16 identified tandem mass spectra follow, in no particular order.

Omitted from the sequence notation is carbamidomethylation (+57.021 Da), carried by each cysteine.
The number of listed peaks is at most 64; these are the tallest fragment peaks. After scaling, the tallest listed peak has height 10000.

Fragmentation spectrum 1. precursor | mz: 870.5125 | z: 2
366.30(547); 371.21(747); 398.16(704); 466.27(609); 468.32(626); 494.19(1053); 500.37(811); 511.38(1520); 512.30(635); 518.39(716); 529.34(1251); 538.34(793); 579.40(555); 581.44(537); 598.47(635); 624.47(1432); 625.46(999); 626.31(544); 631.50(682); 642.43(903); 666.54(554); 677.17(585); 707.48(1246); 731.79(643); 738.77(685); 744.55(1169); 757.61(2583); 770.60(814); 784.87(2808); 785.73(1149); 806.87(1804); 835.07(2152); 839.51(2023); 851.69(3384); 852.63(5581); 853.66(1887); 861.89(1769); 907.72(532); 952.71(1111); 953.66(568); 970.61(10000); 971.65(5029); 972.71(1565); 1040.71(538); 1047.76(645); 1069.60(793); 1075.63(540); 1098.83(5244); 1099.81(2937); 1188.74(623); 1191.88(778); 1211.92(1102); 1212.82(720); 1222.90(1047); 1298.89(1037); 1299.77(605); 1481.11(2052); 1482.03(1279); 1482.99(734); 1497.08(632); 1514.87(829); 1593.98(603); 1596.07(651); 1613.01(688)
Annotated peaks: 518.39 -> y4, 631.50 -> y5 +L, 744.55 -> y6 +L, 970.61 -> y8 +PE, 1098.83 -> y9 +K, 1211.92 -> y10 +I, 1298.89 -> y11 +S, 757.61 -> y13(2+) +TN, 529.34 -> b5, 642.43 -> b6 +I, 770.60 -> b7 +K, 1222.90 -> b11, 1481.11 -> b13 +EE, 1593.98 -> b14 +L, 371.21 -> y3-H2O, 500.37 -> y4-H2O, 952.71 -> y8-H2O, 1497.08 -> y13-NH3, 511.38 -> b5-H2O, 624.47 -> b6-H2O, 861.89 -> p-H2O(2+), 971.65 -> y8 isotope, 1099.81 -> y9 isotope, 1212.82 -> y10 isotope, 1299.77 -> y11 isotope, 1482.03 -> b13 isotope
Likeliest peptide: IITNSIKPELLEELK
Confidence: 99%

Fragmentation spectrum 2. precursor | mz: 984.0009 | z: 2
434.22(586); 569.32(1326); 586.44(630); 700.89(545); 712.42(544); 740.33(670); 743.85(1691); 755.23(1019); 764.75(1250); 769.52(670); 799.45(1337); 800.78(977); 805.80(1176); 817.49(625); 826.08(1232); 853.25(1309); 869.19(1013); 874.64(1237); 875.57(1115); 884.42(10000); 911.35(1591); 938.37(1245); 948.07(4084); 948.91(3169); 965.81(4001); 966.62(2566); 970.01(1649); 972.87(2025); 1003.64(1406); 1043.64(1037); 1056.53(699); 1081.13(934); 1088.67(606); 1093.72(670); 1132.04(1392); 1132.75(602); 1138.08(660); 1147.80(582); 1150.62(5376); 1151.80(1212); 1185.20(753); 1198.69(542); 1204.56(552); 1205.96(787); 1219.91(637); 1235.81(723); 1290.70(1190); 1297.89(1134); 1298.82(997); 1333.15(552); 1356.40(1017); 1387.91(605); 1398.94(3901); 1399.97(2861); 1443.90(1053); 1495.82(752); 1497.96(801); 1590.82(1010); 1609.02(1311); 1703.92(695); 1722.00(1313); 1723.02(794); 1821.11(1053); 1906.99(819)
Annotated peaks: 586.44 -> y5, 874.64 -> y7 +CQ, 1003.64 -> y8 +E, 1150.62 -> y9 +F, 1297.89 -> y10 +F, 1398.94 -> y11 +T, 1497.96 -> y12 +V, 884.42 -> y15(2+) +PTA, 569.32 -> b6, 817.49 -> b8 +TF, 1093.72 -> b10 +FE, 1495.82 -> b13 +CQN, 1609.02 -> b14 +L, 1722.00 -> b15 +I, 1821.11 -> b16 +V, 1132.75 -> y9-H2O, 799.45 -> b8-H2O, 1235.81 -> b11-H2O, 1590.82 -> b14-H2O, 1703.92 -> b15-H2O, 1151.80 -> y9 isotope, 1298.82 -> y10 isotope, 1399.97 -> y11 isotope, 1723.02 -> b15 isotope
Likeliest peptide: EAPTAVTFFECQNLIVK
Confidence: 99%

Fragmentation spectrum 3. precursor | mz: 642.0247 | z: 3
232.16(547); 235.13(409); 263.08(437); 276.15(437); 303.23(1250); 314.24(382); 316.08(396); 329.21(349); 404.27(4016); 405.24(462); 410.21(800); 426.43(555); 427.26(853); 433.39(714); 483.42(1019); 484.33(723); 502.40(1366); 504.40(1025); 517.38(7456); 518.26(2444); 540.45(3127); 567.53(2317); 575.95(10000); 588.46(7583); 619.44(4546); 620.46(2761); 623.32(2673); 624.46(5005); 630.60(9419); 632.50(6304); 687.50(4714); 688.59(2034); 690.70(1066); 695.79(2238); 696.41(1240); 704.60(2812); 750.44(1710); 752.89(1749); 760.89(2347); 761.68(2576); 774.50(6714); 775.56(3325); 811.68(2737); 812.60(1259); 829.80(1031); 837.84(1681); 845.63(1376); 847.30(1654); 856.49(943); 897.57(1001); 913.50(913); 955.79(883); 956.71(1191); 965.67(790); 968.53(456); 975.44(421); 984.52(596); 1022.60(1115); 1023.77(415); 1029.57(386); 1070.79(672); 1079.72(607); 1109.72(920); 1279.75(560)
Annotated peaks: 232.16 -> y2 +GR, 303.23 -> y3 +A, 404.27 -> y4 +T, 517.38 -> y5 +I, 630.60 -> y6 +I, 687.50 -> y7 +G, 774.50 -> y8 +S, 845.63 -> y9 +A, 427.26 -> b5, 623.32 -> b7 +PV, 965.67 -> b10 +VNE, 483.42 -> b10(2+), 1079.72 -> b11 +N, 540.45 -> b11(2+), 575.95 -> b12(2+) +A, 619.44 -> b13(2+) +S, 760.89 -> b16(2+) +GII, 811.68 -> b17(2+) +T, 847.30 -> b18(2+) +A, 704.60 -> b15(2+) or b8-H2O, 405.24 -> y4 isotope, 518.26 -> y5 isotope, 688.59 -> y7 isotope, 775.56 -> y8 isotope
Likeliest peptide: LGGAKPVVNENASGIITAGR
Confidence: 99%

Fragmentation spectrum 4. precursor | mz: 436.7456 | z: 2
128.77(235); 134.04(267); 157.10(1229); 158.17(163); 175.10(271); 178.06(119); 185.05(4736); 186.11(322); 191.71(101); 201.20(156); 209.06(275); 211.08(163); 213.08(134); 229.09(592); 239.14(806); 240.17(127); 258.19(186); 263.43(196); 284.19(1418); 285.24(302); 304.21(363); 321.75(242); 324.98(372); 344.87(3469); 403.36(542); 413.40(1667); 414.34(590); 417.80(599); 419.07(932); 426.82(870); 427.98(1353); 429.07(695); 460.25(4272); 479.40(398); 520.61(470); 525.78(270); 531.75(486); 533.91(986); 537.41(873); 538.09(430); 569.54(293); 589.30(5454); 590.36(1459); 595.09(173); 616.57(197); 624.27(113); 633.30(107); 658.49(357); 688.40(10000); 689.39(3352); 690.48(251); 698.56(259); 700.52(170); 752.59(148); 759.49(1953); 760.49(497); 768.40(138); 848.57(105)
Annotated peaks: 175.10 -> y1 +R, 304.21 -> y2 +E, 403.36 -> y3 +V, 460.25 -> y4 +G, 589.30 -> y5 +E, 688.40 -> y6 +V, 344.87 -> y6(2+), 759.49 -> y7 +A, 185.05 -> b2 +IA, 284.19 -> b3 +V, 413.40 -> b4 +E, 569.54 -> b6 +GV, 698.56 -> b7 +E, 157.10 -> a2 or y1-H2O, 427.98 -> p-H2O(2+), 414.34 -> b4 isotope, 590.36 -> y5 isotope, 689.39 -> y6 isotope, 760.49 -> y7 isotope
Likeliest peptide: IAVEGVER
Confidence: 99%

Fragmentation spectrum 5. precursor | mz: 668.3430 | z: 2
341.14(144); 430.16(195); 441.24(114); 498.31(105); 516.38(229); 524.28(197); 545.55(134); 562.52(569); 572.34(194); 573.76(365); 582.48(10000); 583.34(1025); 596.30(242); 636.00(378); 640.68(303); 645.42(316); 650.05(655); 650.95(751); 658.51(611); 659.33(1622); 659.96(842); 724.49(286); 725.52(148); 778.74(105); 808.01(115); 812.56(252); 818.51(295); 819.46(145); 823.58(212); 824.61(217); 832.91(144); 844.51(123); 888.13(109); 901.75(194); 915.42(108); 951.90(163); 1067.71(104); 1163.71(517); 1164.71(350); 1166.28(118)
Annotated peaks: 724.49 -> y6, 823.58 -> y7 +V, 1163.71 -> y10 +PDQ, 582.48 -> y10(2+), 812.56 -> b8, 659.33 -> p-H2O(2+), 725.52 -> y6 isotope, 1164.71 -> y10 isotope
Likeliest peptide: ATPDQVAEYTLK
Confidence: 90%

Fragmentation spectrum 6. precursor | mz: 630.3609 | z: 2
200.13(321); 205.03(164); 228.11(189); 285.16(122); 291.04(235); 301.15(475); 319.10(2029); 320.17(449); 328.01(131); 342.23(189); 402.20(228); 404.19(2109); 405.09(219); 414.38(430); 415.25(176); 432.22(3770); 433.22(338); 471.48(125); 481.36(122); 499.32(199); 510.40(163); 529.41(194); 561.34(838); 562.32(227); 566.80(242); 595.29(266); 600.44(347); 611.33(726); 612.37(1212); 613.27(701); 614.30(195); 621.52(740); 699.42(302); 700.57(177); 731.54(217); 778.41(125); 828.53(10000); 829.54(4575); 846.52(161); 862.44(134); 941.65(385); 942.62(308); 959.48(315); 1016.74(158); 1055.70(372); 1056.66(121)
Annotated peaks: 561.34 -> y5, 731.54 -> y7 +AV, 828.53 -> y8 +P, 1055.70 -> y10 +NL, 319.10 -> b3 +GFN, 432.22 -> b4 +L, 600.44 -> b6 +PA, 699.42 -> b7 +V, 846.52 -> b8 +F, 959.48 -> b9 +L, 291.04 -> a3, 404.19 -> a4, 621.52 -> p-H2O(2+), 433.22 -> b4 isotope, 562.32 -> y5 isotope, 700.57 -> b7 isotope, 829.54 -> y8 isotope, 1056.66 -> y10 isotope
Likeliest peptide: GFNLPAVFLGPK
Confidence: 99%

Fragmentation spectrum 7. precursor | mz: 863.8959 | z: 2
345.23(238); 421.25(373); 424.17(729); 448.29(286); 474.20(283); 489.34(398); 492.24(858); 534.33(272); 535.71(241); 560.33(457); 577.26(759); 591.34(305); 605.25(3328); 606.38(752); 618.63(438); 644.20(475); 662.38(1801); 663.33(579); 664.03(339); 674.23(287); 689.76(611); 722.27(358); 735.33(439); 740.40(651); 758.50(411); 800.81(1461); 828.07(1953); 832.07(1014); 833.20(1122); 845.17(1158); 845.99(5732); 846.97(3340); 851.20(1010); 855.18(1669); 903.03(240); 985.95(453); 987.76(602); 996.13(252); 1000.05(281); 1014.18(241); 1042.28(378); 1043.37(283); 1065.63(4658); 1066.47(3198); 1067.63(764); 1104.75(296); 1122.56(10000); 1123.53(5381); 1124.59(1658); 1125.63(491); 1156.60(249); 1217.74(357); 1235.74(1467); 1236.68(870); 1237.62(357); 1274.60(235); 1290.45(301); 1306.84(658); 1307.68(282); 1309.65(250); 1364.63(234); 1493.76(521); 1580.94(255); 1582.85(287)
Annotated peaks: 740.40 -> y6, 1065.63 -> y9 +PID, 1122.56 -> y10 +G, 1235.74 -> y11 +L, 1306.84 -> y12 +A, 421.25 -> b4, 492.24 -> b5 +A, 605.25 -> b6 +L, 662.38 -> b7 +G, 1364.63 -> b13, 1493.76 -> b14 +E, 345.23 -> y3-H2O, 722.27 -> y6-H2O, 474.20 -> b5-H2O, 577.26 -> a6, 855.18 -> p-H2O(2+), 606.38 -> b6 isotope, 663.33 -> b7 isotope, 1066.47 -> y9 isotope, 1123.53 -> y10 isotope, 1236.68 -> y11 isotope, 1307.68 -> y12 isotope
Likeliest peptide: GYEAALGPIDETM(ox)ESK
Confidence: 99%

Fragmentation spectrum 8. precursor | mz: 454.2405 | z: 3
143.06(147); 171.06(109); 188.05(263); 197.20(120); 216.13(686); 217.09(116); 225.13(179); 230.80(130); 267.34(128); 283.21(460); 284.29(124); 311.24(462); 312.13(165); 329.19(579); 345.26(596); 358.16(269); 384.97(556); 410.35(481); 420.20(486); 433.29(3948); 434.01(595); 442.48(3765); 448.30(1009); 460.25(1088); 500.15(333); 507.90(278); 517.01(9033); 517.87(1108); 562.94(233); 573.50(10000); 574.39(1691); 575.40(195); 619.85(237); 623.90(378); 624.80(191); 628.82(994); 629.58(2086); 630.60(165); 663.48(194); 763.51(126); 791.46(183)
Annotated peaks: 345.26 -> y3 +GLR, 460.25 -> y4 +D, 517.01 -> y9(2+), 573.50 -> y10(2+) +I, 623.90 -> y11(2+) +T, 216.13 -> b2 +NT, 329.19 -> b3 +I, 507.90 -> y9-H2O(2+), 311.24 -> b3-H2O, 188.05 -> a2, 442.48 -> b8-H2O(2+) or b4, 448.30 -> p-H2O(3+)
Likeliest peptide: NTIIKESDDGLR
Confidence: 99%

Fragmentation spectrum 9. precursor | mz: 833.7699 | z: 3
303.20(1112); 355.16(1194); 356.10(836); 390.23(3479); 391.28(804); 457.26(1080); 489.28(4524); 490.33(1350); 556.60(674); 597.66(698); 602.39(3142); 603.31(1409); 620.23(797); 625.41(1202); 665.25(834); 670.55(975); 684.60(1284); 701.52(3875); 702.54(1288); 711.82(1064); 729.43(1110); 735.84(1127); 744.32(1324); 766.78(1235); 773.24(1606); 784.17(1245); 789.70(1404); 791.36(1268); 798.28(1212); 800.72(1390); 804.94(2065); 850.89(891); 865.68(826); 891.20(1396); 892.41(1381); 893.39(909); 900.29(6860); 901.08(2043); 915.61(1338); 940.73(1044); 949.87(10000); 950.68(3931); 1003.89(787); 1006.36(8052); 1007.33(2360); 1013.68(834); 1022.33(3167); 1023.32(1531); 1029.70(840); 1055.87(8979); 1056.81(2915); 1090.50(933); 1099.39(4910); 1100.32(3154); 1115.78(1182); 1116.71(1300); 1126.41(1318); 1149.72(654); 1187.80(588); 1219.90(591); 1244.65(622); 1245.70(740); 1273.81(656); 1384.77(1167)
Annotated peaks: 303.20 -> y3 +AGR, 390.23 -> y4 +S, 489.28 -> y5 +V, 602.39 -> y6 +L, 701.52 -> y7 +V, 915.61 -> y9 +DV, 1115.78 -> y11 +EA, 1022.33 -> y21(2+), 457.26 -> b4, 625.41 -> b6 +PA, 1384.77 -> b14, 900.29 -> b18(2+), 949.87 -> b19(2+) +V, 1006.36 -> b20(2+) +L, 1055.87 -> b21(2+) +V, 1099.39 -> b22(2+) +S, 784.17 -> b16-H2O(2+), 891.20 -> b18-H2O(2+), 940.73 -> b19-H2O(2+), 391.28 -> y4 isotope, 490.33 -> y5 isotope, 603.31 -> y6 isotope, 702.54 -> y7 isotope
Likeliest peptide: LTLEPASGGDQTTLEADVVLVSAGR
Confidence: 99%

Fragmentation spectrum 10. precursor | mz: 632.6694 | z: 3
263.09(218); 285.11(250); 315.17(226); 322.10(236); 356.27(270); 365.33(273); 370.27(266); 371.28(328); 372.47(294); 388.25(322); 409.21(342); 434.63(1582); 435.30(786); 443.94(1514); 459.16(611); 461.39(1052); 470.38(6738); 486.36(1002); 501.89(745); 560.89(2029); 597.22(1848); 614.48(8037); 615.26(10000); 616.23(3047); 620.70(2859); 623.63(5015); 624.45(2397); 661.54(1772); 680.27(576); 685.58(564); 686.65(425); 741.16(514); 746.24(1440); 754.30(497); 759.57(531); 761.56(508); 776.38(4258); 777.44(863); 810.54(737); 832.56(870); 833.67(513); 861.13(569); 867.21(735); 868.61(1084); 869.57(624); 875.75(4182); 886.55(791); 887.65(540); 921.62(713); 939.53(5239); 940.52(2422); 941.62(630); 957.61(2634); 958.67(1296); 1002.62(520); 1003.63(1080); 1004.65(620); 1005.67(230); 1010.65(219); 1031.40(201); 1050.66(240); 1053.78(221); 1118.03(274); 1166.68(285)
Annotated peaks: 388.25 -> y3 +QIK, 661.54 -> y5 +SW, 776.38 -> y6 +D, 939.53 -> y7 +Y, 1010.65 -> y8 +A, 685.58 -> b6, 886.55 -> b8 +NS, 443.94 -> b8(2+), 957.61 -> b9 +A, 560.89 -> b10(2+) +Y, 875.75 -> b15(2+), 370.27 -> y3-H2O, 371.28 -> y3-NH3, 868.61 -> b8-H2O, 746.24 -> b13-H2O(2+), 470.38 -> b9-H2O(2+) or y7(2+), 777.44 -> y6 isotope, 887.65 -> b8 isotope, 940.52 -> y7 isotope, 958.67 -> b9 isotope
Likeliest peptide: TPLFIINSAYDSWQIK
Confidence: 90%

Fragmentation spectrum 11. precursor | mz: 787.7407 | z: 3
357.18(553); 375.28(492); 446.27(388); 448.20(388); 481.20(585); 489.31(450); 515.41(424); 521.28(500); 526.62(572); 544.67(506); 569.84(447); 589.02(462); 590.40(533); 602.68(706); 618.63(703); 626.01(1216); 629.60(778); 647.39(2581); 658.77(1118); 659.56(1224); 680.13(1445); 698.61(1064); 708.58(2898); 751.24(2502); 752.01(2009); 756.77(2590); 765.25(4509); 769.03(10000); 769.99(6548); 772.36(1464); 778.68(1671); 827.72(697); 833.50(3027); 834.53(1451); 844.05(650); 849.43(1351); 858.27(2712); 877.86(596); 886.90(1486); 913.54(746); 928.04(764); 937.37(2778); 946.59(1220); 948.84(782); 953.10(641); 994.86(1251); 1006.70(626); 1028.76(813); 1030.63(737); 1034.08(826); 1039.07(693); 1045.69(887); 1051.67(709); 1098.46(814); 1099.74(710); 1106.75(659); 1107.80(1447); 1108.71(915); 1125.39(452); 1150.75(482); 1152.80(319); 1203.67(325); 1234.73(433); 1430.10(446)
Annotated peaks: 489.31 -> y4, 590.40 -> y5 +T, 647.39 -> y6 +G, 833.50 -> y7 +W, 946.59 -> y8 +L, 1045.69 -> y9 +V, 1203.67 -> b12, 602.68 -> b12(2+), 658.77 -> b13(2+) +L, 708.58 -> b14(2+) +V, 765.25 -> b15(2+) +L, 858.27 -> b16(2+) +W, 886.90 -> b17(2+) +G, 937.37 -> b18(2+) +T, 994.86 -> b19(2+) +D, 1051.67 -> b20(2+) +N, 357.18 -> y3-NH3, 928.04 -> b18-H2O(2+), 849.43 -> b16-H2O(2+) or b16-NH3(2+), 834.53 -> y7 isotope
Likeliest peptide: ADNGGKYPETVALVLWGTDNIK
Confidence: 99%

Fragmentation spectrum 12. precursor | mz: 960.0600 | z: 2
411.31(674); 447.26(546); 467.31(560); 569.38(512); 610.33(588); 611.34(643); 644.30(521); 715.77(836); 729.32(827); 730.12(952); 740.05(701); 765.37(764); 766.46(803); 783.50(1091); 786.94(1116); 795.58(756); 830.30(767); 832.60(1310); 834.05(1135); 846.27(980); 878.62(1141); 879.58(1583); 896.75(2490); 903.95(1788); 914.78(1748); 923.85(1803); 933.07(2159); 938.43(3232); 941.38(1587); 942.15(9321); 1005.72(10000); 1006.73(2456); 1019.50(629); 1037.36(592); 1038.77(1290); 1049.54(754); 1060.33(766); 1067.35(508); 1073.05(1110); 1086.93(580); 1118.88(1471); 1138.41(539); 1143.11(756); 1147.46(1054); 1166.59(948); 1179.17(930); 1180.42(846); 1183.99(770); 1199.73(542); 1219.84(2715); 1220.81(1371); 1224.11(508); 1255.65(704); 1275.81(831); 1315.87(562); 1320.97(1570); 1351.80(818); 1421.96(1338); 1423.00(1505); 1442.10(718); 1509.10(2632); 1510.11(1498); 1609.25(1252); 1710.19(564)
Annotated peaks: 569.38 -> y5, 795.58 -> y7 +LL, 1005.72 -> y9 +PI, 1118.88 -> y10 +I, 1219.84 -> y11 +T, 1320.97 -> y12 +T, 1421.96 -> y13 +T, 1509.10 -> y14 +S, 903.95 -> y17(2+) +PTV, 411.31 -> b4, 914.78 -> b9, 846.27 -> y16-H2O(2+), 783.50 -> b8-H2O, 896.75 -> b9-H2O, 1006.73 -> y9 isotope, 1220.81 -> y11 isotope, 1510.11 -> y14 isotope
Likeliest peptide: LPTVSTTTIPILLSTYAK
Confidence: 99%

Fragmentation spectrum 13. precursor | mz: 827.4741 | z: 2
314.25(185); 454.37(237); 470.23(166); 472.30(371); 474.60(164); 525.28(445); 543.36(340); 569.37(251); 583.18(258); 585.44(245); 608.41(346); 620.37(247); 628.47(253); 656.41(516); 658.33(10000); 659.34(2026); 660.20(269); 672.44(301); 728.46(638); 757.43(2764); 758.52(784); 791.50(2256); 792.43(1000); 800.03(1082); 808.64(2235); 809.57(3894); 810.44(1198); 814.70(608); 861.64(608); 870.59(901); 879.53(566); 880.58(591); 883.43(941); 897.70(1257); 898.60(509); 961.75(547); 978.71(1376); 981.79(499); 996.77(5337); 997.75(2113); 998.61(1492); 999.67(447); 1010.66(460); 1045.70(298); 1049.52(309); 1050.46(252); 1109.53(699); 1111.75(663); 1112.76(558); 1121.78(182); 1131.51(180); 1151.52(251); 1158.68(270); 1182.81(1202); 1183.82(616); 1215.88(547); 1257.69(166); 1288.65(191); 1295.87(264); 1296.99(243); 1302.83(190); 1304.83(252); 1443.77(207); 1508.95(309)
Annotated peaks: 658.33 -> y6, 757.43 -> y7 +V, 870.59 -> y8 +L, 1111.75 -> y10 +IQ, 1182.81 -> y11 +A, 1295.87 -> y12 +I, 472.30 -> b5, 656.41 -> b7 +AI, 897.70 -> b9 +QL, 996.77 -> b10 +V, 454.37 -> b5-H2O, 525.28 -> b6-H2O, 879.53 -> b9-H2O, 880.58 -> b9-NH3, 978.71 -> b10-H2O, 628.47 -> a7, 659.34 -> y6 isotope, 758.52 -> y7 isotope, 898.60 -> b9 isotope, 997.75 -> b10 isotope, 1112.76 -> y10 isotope, 1183.82 -> y11 isotope, 1296.99 -> y12 isotope
Likeliest peptide: STGIIAIQLVPGDELK
Confidence: 90%

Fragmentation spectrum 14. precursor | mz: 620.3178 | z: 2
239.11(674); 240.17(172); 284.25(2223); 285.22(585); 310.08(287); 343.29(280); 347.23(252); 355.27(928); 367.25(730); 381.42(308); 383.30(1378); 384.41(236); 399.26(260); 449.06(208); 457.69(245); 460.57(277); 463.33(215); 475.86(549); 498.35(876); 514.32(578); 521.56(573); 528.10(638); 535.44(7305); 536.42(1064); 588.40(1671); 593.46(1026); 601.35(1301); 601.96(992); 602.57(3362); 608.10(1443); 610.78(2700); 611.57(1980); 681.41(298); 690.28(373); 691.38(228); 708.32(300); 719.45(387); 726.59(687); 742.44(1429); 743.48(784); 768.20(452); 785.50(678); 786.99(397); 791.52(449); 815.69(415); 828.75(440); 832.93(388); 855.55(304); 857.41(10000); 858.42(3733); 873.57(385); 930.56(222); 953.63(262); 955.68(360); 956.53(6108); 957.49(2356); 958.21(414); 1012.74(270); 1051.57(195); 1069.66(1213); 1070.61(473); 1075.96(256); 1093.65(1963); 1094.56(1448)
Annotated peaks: 367.25 -> y3 +GYK, 514.32 -> y4 +M(ox), 742.44 -> y6 +DI, 857.41 -> y7 +D, 956.53 -> y8 +V, 1069.66 -> y9 +L, 535.44 -> y9(2+), 284.25 -> b3 +GLL, 383.30 -> b4 +V, 498.35 -> b5 +D, 726.59 -> b7 +DI, 873.57 -> b8 +M(ox), 930.56 -> b9 +G, 1093.65 -> b10 +Y, 1051.57 -> y9-H2O, 855.55 -> b8-H2O, 355.27 -> a4, 384.41 -> b4 isotope, 743.48 -> y6 isotope, 858.42 -> y7 isotope, 957.49 -> y8 isotope, 1070.61 -> y9 isotope, 1094.56 -> b10 isotope
Likeliest peptide: GLLVDDIM(ox)GYK
Confidence: 99%

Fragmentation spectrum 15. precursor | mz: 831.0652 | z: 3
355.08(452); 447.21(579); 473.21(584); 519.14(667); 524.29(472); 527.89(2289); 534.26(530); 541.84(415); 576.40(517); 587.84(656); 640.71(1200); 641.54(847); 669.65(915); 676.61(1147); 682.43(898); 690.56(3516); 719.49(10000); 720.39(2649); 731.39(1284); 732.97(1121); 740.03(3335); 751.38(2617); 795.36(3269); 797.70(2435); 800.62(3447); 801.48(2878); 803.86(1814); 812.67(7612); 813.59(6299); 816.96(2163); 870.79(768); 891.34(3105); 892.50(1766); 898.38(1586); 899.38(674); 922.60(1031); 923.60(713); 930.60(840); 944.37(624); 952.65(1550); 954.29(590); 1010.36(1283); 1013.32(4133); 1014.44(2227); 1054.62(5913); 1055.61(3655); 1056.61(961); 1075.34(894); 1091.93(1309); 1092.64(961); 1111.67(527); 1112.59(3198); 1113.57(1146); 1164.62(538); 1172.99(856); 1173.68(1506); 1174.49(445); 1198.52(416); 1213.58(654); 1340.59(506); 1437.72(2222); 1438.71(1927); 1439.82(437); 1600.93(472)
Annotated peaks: 473.21 -> y3 +YYK, 751.38 -> y5 +YD, 898.38 -> y6 +F, 1013.32 -> y7 +D, 1112.59 -> y8 +V, 1340.59 -> y10 +EV, 1437.72 -> y11 +P, 719.49 -> y11(2+), 1600.93 -> y12 +Y, 800.62 -> y12(2+), 1054.62 -> b9, 527.89 -> b9(2+), 576.40 -> b10(2+) +P, 640.71 -> b11(2+) +E, 690.56 -> b12(2+) +V, 740.03 -> b13(2+) +V, 797.70 -> b14(2+) +D, 952.65 -> b16(2+) +FY, 1010.36 -> b17(2+) +D, 1091.93 -> b18(2+) +Y, 1172.99 -> b19(2+) +Y, 1111.67 -> y18-H2O(2+), 899.38 -> y6 isotope, 1014.44 -> y7 isotope, 1055.61 -> b9 isotope, 1113.57 -> y8 isotope, 1438.71 -> y11 isotope
Likeliest peptide: NHPTLTINYPEVVDFYDYYK
Confidence: 99%

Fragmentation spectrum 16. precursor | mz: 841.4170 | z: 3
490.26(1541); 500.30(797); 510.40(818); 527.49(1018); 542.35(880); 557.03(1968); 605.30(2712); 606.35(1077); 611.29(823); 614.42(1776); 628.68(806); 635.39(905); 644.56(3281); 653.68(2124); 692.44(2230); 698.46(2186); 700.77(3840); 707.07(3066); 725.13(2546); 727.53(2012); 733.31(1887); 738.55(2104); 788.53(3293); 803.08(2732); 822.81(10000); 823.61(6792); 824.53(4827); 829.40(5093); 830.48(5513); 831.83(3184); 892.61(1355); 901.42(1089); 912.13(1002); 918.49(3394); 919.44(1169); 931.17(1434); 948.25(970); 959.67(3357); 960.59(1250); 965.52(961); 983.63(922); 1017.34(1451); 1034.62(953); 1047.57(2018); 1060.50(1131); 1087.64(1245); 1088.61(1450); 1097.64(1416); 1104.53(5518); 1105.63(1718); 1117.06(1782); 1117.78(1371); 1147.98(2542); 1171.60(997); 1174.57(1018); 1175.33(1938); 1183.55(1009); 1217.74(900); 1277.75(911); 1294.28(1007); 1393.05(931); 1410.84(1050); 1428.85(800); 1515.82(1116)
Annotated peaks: 490.26 -> y4, 605.30 -> y5 +D, 733.31 -> y6 +Q, 918.49 -> y8 +AN, 1047.57 -> y9 +E, 1104.53 -> y10 +G, 1217.74 -> y11 +L, 1147.98 -> y21(2+), 527.49 -> b5, 653.68 -> b12(2+), 738.55 -> b14(2+) +LG, 803.08 -> b15(2+) +E, 959.67 -> b18(2+) +ANQ, 1017.34 -> b19(2+) +D, 1060.50 -> b20(2+) +S, 1117.06 -> b21(2+) +I, 1174.57 -> b22(2+) +D, 901.42 -> y8-NH3, 829.40 -> y7-H2O or b16-H2O(2+), 606.35 -> y5 isotope, 919.44 -> y8 isotope, 1105.63 -> y10 isotope
Likeliest peptide: VQLADKYLSEASLGEANQDSIDR
Confidence: 99%

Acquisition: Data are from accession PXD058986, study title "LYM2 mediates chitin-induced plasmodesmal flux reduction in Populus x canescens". Species: Populus tremula x Populus alba. The study asks whether poplar LYM2 paralogs and PcLYM2-2 splice variants are made as proteins and bind chitin. Leaf protein extracts of soil-grown grey poplar were enriched on chitin magnetic beads, and the pull-downs were separated by SDS-PAGE, digested in-gel and analysed by LC-MS/MS; there is no control group. The protease used was trypsin. The mass spectrometer used for acquisition was LTQ Orbitrap Velos. Fragment tolerance: 0.5 m/z.